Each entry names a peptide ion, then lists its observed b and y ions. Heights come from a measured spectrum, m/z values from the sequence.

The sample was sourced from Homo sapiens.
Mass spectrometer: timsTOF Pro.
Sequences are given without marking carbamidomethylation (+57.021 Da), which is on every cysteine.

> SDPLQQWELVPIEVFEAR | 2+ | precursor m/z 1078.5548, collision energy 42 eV
541.262, 324 "b5"
669.320, 404 "b6"
855.400, 456 "b7"
960.515, 1000 "y8"
984.442, 719 "b8"
1059.583, 246 "y9"
1097.526, 421 "b9"
1172.667, 544 "y10"
1196.595, 728 "b10"

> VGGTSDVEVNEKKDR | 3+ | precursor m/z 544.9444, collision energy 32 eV
214.119, 436 "b3"
395.214, 1000 "y6++"
418.241, 468 "y3"
444.749, 895 "y7++"
509.270, 637 "y8++"
517.225, 645 "b6"
546.336, 702 "y4"
558.804, 226 "y9++"
659.833, 266 "y11++"
675.378, 427 "y5"
710.357, 492 "y12++"
738.868, 557 "y13++"
767.379, 645 "y14++"
789.421, 613 "y6"
888.490, 653 "y7"
1017.532, 484 "y8"
1116.601, 339 "y9"
1215.585, 686 "b12"
1231.628, 89 "y10"
1318.660, 436 "y11"

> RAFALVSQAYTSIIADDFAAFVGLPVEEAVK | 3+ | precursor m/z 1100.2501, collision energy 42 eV
472.769, 292 "b9++"
704.883, 323 "b13++"
745.436, 227 "b7"
771.425, 327 "y7"
796.943, 306 "b15++"
884.509, 105 "y8"
889.454, 332 "y17++"
911.970, 292 "b17++"
941.530, 384 "y9"
1021.023, 1000 "b19++"
1040.599, 319 "y10"
1056.542, 367 "b20++"
1096.578, 319 "y21++"
1107.595, 472 "b10"
1179.610, 686 "b22++"
1187.667, 310 "y11"
1208.642, 319 "b11"

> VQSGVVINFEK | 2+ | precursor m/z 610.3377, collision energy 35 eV
228.134, 740 "b2"
423.224, 917 "y3"
537.267, 375 "y4"
570.325, 344 "b6"
650.351, 448 "y5"
749.419, 500 "y6"
905.509, 677 "y8"
992.541, 1000 "y9"

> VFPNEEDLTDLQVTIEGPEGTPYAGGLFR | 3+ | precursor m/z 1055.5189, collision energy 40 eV
458.240, 215 "b4"
549.314, 172 "y5"
587.282, 155 "b5"
620.352, 115 "y6"
632.820, 333 "y12++"
661.330, 465 "y13++"
716.325, 357 "b6"
725.852, 303 "y14++"
782.394, 236 "y15++"
832.918, 249 "y16++"
880.468, 1000 "y8"
882.452, 283 "y17++"
944.436, 178 "b8"
946.481, 252 "y18++"
981.515, 77 "y9"
1038.537, 367 "y10"
1264.632, 115 "y12"
1321.654, 111 "y13"
1401.653, 327 "b12"
1450.696, 61 "y14"
1664.828, 222 "y16"

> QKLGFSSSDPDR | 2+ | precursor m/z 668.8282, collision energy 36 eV
370.245, 691 "b3"
387.199, 1000 "y3"
589.258, 673 "y5"
676.290, 682 "y6"
763.322, 561 "y7"
950.458, 794 "b9"
967.412, 869 "y9"
1080.496, 486 "y10"

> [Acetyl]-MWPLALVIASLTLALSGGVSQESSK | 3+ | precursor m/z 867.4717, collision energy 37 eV
570.274, 587 "b4"
754.396, 471 "b6"
924.010, 659 "y19++"
980.552, 515 "y20++"
1016.070, 1000 "y21++"